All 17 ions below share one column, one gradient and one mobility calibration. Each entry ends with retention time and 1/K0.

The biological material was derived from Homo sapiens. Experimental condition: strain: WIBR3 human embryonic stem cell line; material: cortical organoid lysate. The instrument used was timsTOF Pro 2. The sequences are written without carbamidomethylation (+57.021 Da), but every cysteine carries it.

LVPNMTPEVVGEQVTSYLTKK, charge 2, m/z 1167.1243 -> 1/K0 1.348, RT 70.8 min
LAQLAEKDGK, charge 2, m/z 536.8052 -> 1/K0 0.863, RT 7.6 min
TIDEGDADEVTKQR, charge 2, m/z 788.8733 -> 1/K0 1.030, RT 19.1 min
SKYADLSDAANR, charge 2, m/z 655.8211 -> 1/K0 0.939, RT 15.7 min
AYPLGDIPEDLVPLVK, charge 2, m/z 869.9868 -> 1/K0 1.061, RT 83.4 min
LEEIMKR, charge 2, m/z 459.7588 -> 1/K0 0.780, RT 12.3 min
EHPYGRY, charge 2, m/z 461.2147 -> 1/K0 0.791, RT 6.2 min
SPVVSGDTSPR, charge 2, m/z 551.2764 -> 1/K0 0.849, RT 11.8 min
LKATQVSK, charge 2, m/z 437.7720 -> 1/K0 0.759, RT 3.8 min
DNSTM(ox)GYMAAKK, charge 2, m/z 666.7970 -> 1/K0 0.912, RT 8.6 min
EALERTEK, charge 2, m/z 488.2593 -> 1/K0 0.796, RT 2.4 min
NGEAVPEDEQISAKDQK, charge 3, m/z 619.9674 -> 1/K0 0.851, RT 17.3 min
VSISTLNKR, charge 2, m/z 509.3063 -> 1/K0 0.858, RT 13.9 min
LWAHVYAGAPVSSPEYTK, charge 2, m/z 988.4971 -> 1/K0 1.124, RT 47.6 min
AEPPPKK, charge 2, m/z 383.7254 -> 1/K0 0.695, RT 29.2 min
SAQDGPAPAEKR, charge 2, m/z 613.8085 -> 1/K0 0.875, RT 3.8 min
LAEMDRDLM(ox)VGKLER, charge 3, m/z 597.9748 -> 1/K0 0.848, RT 37.7 min